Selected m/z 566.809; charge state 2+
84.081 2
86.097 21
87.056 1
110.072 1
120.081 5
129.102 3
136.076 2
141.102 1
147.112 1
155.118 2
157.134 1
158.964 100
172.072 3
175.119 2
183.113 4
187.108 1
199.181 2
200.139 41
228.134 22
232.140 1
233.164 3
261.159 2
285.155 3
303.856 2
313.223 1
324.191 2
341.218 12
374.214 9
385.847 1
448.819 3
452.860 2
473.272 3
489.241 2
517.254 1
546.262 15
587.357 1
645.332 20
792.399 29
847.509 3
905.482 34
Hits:
1. NILFVGDAAGR: 99%
PTMs: none
Chemical formula: C50H81N15O15
Calculated monoisotopic mass: 1131.6037 Da
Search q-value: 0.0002
Neutral mass: 1131.603 Da
Order taken from the database: N1-I2
Peaks accounted for: 86.097 = immonium L/I, 87.056 = a1, 120.081 = immonium F, 175.119 = y1, 200.139 = a2, 228.134 = b2, 232.140 = y2, 233.164 = internal-LF-28, 261.159 = internal-LF, 313.223 = a3, 324.191 = b3-17, 341.218 = b3, 374.214 = y4, 489.241 = y5, 546.262 = y6, 587.357 = b5, 645.332 = y7, 792.399 = y8, 905.482 = y9

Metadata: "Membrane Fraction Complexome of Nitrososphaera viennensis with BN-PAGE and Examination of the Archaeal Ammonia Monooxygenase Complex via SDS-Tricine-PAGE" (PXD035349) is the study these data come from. The origin of the sample is Nitrososphaera viennensis EN76. The sample: strain: EN76; material: membrane fraction; medium: freshwater medium with ammonium chloride and pyruvate; setting: continuous bioreactor culture; extract: n-dodecyl-beta-D-maltoside solubilised membrane proteins, gel bands. Proteins were digested with trypsin. The data come from Q Exactive HF. These are deconvoluted peaks, so an ion of higher charge, the precursor included, can appear at its 1+ m/z.